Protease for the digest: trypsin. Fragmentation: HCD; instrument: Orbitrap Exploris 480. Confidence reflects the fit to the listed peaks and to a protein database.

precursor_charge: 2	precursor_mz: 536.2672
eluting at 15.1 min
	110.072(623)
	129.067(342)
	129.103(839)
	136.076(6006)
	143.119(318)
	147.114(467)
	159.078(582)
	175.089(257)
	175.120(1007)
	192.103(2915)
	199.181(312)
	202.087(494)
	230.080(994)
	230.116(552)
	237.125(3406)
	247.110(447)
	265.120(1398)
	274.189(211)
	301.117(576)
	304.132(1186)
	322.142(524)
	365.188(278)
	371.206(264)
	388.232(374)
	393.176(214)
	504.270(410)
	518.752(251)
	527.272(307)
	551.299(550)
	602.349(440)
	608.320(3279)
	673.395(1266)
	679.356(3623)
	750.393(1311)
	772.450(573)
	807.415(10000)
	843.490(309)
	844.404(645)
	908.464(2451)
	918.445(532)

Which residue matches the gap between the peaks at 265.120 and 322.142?
Difference 57.022, in line with glycine (G) (residue mass 57.021).

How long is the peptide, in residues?
A total of 10 residues.

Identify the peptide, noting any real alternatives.
YTGAAGYNVR (99%)

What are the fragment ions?
- y1, 175.12
- y2, 274.19
- y3, 388.23
- y4, 551.30
- y5, 608.32
- y6, 679.36
- y7, 750.39
- y8, 807.42
- y9, 908.46
- b2, 265.12
- b3, 322.14
- b4, 393.18
- y3-NH3, 371.21
- b2-H2O, 247.11
- b3-H2O, 304.13
- a2, 237.13
- internal GA, 129.07
- internal TG, 159.08
- internal TGA, 230.12
- Y immonium, 136.08

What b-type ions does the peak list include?
b2, b3 and b4.

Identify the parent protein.
Bifunctional NAD(P)H-hydrate repair enzyme (nnrD, A0A4P6HJD6, Solidesulfovibrio carbinolicus), residues 97 to 106.

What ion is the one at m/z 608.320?
Assignment for m/z 608.320: y5, i.e. the last 5 residues (GYNVR), charge 1+.